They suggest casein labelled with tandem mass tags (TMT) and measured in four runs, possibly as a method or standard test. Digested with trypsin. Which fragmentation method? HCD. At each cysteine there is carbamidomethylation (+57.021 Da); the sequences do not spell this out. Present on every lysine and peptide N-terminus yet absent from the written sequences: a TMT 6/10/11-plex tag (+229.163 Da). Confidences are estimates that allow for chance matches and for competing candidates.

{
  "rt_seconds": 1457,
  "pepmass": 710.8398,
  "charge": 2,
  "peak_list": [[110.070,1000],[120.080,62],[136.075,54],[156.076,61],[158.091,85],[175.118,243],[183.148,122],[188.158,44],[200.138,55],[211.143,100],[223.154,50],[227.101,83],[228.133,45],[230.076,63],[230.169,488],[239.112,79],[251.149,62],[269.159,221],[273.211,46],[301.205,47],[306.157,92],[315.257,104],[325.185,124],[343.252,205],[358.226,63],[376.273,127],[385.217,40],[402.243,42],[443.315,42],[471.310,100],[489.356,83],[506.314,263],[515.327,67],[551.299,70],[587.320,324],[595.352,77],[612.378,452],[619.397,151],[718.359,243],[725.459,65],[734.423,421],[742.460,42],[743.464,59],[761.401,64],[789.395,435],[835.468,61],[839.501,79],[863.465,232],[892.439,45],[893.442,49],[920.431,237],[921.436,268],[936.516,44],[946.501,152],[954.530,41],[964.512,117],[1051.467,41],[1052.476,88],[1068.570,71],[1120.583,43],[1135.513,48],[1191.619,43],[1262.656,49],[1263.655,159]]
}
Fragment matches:
  110.070 imm H
  230.169 intact tag
  789.395 b(5)
  587.320 b(3)
  921.436 b(6) isotope
  718.359 b(4)
  920.431 b(6)
  269.159 y(2)
  343.252 b(1)
  315.257 a(1)
  761.401 a(5)
  251.149 y(2)-H2O
  893.442 a(6) isotope
  892.439 a(6)
  1051.467 b(7)
Match: IEDMAMMTHL
Chance of being right: 65%
Not ruled out: LEDMAMMTHL 35%
Mass alone cannot separate the I and L versions.
Observed mass: 1419.665 Da